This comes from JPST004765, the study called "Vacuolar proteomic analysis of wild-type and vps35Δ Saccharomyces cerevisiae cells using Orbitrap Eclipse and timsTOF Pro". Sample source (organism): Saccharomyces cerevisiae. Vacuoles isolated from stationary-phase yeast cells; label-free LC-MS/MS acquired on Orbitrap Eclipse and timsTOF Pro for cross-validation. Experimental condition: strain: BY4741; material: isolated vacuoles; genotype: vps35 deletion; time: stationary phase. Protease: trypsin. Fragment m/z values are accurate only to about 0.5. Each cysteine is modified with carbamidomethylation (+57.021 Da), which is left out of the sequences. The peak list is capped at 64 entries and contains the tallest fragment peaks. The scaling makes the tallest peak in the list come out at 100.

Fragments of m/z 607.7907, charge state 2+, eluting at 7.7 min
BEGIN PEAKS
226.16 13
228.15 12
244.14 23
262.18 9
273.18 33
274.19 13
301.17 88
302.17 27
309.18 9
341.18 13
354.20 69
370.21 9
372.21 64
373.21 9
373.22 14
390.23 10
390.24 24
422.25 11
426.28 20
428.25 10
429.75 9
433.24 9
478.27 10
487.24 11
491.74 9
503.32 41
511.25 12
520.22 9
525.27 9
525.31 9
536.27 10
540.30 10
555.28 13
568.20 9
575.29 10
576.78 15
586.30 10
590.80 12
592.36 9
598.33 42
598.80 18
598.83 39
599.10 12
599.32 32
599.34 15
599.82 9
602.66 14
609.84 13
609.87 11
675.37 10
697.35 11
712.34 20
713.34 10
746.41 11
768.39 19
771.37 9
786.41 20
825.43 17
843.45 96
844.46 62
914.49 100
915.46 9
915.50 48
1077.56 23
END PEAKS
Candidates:
1. HYAPAGDIQDK (prob. 99%)
Modifications: none; Molecular formula: C53H79N15O18; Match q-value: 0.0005; Protein: ATP-dependent RNA helicase DBP10 (DBP10, Q12389); Location: 792-802; Taxon: Saccharomyces cerevisiae; Cleavage: one end was not made by the enzyme; Residues whose order the peaks leave open: G6-D7, D10-K11
Annotation:
m/z 244.14: y2-H2O
m/z 262.18: y2
m/z 273.18: a2
m/z 301.17: b2
m/z 354.20: b3-H2O
m/z 372.21: b3
m/z 390.24: y3
m/z 422.25: y8²⁺
m/z 503.32: y4
m/z 540.30: b5
m/z 598.33: prec-H2O²⁺
m/z 675.37: y6
m/z 712.34: b7
m/z 713.34: b7 iso1
m/z 746.41: y7
m/z 825.43: b8
m/z 843.45: y8
m/z 844.46: y8 iso1
m/z 914.49: y9
m/z 915.46: y9 iso1
m/z 1077.56: y10